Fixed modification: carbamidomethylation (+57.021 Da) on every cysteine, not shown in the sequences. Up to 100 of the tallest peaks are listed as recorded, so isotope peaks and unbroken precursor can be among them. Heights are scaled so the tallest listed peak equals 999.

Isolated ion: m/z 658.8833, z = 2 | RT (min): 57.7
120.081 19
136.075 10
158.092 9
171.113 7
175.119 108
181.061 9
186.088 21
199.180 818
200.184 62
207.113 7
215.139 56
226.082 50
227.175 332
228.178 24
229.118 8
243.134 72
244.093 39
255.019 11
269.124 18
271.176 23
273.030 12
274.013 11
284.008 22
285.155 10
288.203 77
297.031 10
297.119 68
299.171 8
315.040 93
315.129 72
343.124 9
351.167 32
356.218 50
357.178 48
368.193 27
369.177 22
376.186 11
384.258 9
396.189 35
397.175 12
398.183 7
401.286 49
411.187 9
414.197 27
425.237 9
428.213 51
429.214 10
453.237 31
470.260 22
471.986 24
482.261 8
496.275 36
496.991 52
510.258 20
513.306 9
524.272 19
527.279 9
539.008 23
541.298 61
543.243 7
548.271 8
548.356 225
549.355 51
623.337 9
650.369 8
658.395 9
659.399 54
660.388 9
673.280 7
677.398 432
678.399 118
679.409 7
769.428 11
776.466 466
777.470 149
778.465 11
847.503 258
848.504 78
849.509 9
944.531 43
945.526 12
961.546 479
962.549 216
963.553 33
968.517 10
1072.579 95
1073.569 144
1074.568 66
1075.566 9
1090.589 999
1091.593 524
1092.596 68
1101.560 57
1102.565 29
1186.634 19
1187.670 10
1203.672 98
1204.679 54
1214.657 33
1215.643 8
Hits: {"IIENAVEFILR": "99%"}
Monoisotopic mass: 1315.7500 Da
Mass error: +1.6 ppm
Bond coverage: 10 of 10
Organism: Homo sapiens
Observed mass: 1315.752 Da
Residues the ladder does not order: none
Peak annotations:
120.081  immonium F
158.092  y1-17
171.113  int. AV
175.119  y1
186.088  int. NA
199.180  a2
200.184  a2+i
215.139  int. IE-28
226.082  int. EN-18
227.175  b2
228.178  b2+i
229.118  int. VE
243.134  int. IE
244.093  int. EN
271.176  y2-17
285.155  int. NAV
288.203  y2
297.119  int. ENA-18
315.129  int. ENA
356.218  b3
357.178  int. IEN
376.186  int. VEF
384.258  y3-17
401.286  y3
414.197  int. ENAV
428.213  int. IENA
429.214  int. IENA+i
453.237  b4-17
470.260  b4
513.306  a5
524.272  b5-17
541.298  b5
548.356  y4
549.355  y4+i
623.337  b6-17
650.369  parent-17^2
677.398  y5
678.399  y5+i
679.409  y5+2i
776.466  y6
777.470  y6+i
847.503  y7
848.504  y7+i
849.509  y7+2i
961.546  y8
962.549  y8+i
963.553  y8+2i
1072.579  y9-18
1073.569  y9-17
1074.568  y9-17+i
1075.566  y9-17+2i
1090.589  y9
1091.593  y9+i
1092.596  y9+2i
1203.672  y10
1204.679  y10+i

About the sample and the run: The material is from Homo sapiens. Fragmentation method: HCD.